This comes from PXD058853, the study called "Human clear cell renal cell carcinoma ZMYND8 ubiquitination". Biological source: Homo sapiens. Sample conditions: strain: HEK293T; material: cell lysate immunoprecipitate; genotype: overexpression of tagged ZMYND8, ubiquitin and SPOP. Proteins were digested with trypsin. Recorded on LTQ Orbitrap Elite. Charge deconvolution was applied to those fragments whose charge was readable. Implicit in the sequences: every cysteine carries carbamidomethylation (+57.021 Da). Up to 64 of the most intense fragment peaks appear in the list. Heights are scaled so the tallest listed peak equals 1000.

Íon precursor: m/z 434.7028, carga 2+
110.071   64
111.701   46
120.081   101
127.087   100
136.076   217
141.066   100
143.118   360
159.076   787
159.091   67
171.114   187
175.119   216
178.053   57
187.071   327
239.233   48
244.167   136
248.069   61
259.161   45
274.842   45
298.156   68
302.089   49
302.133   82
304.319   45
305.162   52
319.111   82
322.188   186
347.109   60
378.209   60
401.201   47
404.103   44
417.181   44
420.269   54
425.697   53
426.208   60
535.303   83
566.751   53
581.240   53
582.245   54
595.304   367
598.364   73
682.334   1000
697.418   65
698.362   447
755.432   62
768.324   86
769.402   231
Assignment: DASCLFR
Reliability: 85%
Other contenders: other 15%
Chemical formula: C36H57N11O12S; Monoisotopic mass: 867.3909 Da; Mass error: +0.2 ppm; Share of listed intensity explained: 49%; Bond coverage: 4 of 6; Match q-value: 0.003; Protein: UDP-N-acetylglucosamine transferase subunit ALG13 (ALG13, Q9NP73); Protein's organism: Homo sapiens
Fragment matches:
ion	m/z
immonium F	120.081
a2	159.076
y1	175.119
b2	187.071
int(SC)	248.069
y4++	298.156
y2-NH3	305.162
y2	322.188
precursor-H2O++	425.697
y4	595.304
y5	682.334